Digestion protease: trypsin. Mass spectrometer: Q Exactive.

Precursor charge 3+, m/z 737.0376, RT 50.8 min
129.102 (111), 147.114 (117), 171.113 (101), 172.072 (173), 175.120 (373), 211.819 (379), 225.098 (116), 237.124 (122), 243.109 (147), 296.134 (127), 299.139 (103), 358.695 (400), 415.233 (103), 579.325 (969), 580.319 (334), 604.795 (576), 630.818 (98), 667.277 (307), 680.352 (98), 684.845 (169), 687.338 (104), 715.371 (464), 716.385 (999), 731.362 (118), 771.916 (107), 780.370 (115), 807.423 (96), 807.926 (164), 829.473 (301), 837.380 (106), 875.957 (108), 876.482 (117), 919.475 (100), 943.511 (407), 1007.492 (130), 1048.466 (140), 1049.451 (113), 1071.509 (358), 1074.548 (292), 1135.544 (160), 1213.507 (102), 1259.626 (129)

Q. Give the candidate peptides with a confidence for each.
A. GNAESHAIGLGQMNLHGYLAR - almost certain, 99%

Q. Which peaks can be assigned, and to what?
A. 175.120 = y1; 579.325 = y5; 716.385 = y6; 358.695 = y6²⁺; 829.473 = y7; 415.233 = y7²⁺; 943.511 = y8; 1074.548 = y9; 1259.626 = y11; 715.371 = y13²⁺; 771.916 = y14²⁺; 807.423 = y15²⁺; 875.957 = y16²⁺; 919.475 = y17²⁺; 172.072 = b2; 243.109 = b3; 667.277 = b7; 780.370 = b8; 837.380 = b9; 1007.492 = b11; 1135.544 = b12; 225.098 = b3-H2O; 731.362 = p-NH3³⁺; 171.113 = internal-IG; 296.134 = internal-SHA; 807.926 = y15²⁺+i

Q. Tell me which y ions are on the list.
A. y1, y5, y6, y7, y8, y9, y11, y13, y14, y15, y16 and y17.

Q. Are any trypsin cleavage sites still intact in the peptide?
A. None.

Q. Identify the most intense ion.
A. Peak at m/z 716.385, assigned y6: the last 6 residues (HGYLAR), charge 1+.